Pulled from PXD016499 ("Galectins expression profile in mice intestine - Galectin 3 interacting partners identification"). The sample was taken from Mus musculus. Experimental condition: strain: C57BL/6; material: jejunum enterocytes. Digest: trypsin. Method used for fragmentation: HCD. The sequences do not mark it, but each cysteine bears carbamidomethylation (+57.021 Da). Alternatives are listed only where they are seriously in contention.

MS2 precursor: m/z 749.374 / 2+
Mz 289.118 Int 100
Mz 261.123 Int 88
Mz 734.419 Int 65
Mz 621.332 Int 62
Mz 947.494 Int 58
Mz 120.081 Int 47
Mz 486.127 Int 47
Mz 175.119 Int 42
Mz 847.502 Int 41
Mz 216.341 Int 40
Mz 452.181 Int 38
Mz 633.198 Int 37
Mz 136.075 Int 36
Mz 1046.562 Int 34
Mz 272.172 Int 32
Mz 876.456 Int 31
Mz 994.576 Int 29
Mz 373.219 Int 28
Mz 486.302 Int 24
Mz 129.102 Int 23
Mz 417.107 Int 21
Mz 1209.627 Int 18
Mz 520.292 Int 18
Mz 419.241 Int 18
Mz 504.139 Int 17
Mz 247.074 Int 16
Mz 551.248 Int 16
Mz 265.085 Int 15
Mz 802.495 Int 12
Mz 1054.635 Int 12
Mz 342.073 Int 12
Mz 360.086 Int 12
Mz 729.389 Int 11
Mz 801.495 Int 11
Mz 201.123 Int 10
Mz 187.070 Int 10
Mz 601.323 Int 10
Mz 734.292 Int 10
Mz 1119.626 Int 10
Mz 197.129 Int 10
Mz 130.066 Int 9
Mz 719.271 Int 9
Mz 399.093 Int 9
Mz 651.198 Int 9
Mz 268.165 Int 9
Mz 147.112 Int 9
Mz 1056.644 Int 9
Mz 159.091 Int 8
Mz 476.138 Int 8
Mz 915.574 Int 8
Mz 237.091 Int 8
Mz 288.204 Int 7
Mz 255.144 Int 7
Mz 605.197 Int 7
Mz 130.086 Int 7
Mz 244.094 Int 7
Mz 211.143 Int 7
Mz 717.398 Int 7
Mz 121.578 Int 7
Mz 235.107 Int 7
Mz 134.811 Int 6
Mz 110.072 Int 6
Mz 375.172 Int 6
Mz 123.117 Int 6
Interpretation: (+26)-DFYVAFQDLPTR (fairly confident)
Share of listed intensity explained: 43%
Protein: DNA replication licensing factor MCM6 (Mcm6, P97311)
Residues: 109-120
Organism: Mus musculus
Measured neutral mass: 1496.733 Da
Order taken from the database: D1-F2, Q7-D8, P10-T11
Peaks accounted for:
Mz 289.118 Int 100 [b2]
Mz 261.123 Int 88 [a2]
Mz 734.419 Int 65 [n/a]
Mz 621.332 Int 62 [n/a]
Mz 947.494 Int 58 [y8]
Mz 120.081 Int 47 [immonium F]
Mz 486.127 Int 47 [n/a]
Mz 175.119 Int 42 [y1]
Mz 847.502 Int 41 [n/a]
Mz 216.341 Int 40 [n/a]
Mz 452.181 Int 38 [b3]
Mz 633.198 Int 37 [n/a]
Mz 136.075 Int 36 [immonium Y]
Mz 1046.562 Int 34 [y9]
Mz 272.172 Int 32 [n/a]
Mz 876.456 Int 31 [y7]
Mz 994.576 Int 29 [n/a]
Mz 373.219 Int 28 [y3]
Mz 486.302 Int 24 [y4]
Mz 129.102 Int 23 [n/a]
Mz 417.107 Int 21 [n/a]
Mz 1209.627 Int 18 [y10]
Mz 520.292 Int 18 [n/a]
Mz 419.241 Int 18 [n/a]
Mz 504.139 Int 17 [n/a]
Mz 247.074 Int 16 [n/a]
Mz 551.248 Int 16 [b4]
Mz 265.085 Int 15 [n/a]
Mz 802.495 Int 12 [n/a]
Mz 1054.635 Int 12 [n/a]
Mz 342.073 Int 12 [n/a]
Mz 360.086 Int 12 [n/a]
Mz 729.389 Int 11 [y6]
Mz 801.495 Int 11 [n/a]
Mz 201.123 Int 10 [n/a]
Mz 187.070 Int 10 [n/a]
Mz 601.323 Int 10 [n/a]
Mz 734.292 Int 10 [n/a]
Mz 1119.626 Int 10 [n/a]
Mz 197.129 Int 10 [n/a]
Mz 130.066 Int 9 [n/a]
Mz 719.271 Int 9 [n/a]
Mz 399.093 Int 9 [n/a]
Mz 651.198 Int 9 [n/a]
Mz 268.165 Int 9 [n/a]
Mz 147.112 Int 9 [n/a]
Mz 1056.644 Int 9 [n/a]
Mz 159.091 Int 8 [n/a]
Mz 476.138 Int 8 [n/a]
Mz 915.574 Int 8 [n/a]
Mz 237.091 Int 8 [n/a]
Mz 288.204 Int 7 [n/a]
Mz 255.144 Int 7 [n/a]
Mz 605.197 Int 7 [n/a]
Mz 130.086 Int 7 [n/a]
Mz 244.094 Int 7 [int. QD]
Mz 211.143 Int 7 [int. LP]
Mz 717.398 Int 7 [n/a]
Mz 121.578 Int 7 [n/a]
Mz 235.107 Int 7 [n/a]
Mz 134.811 Int 6 [n/a]
Mz 110.072 Int 6 [n/a]
Mz 375.172 Int 6 [n/a]
Mz 123.117 Int 6 [n/a]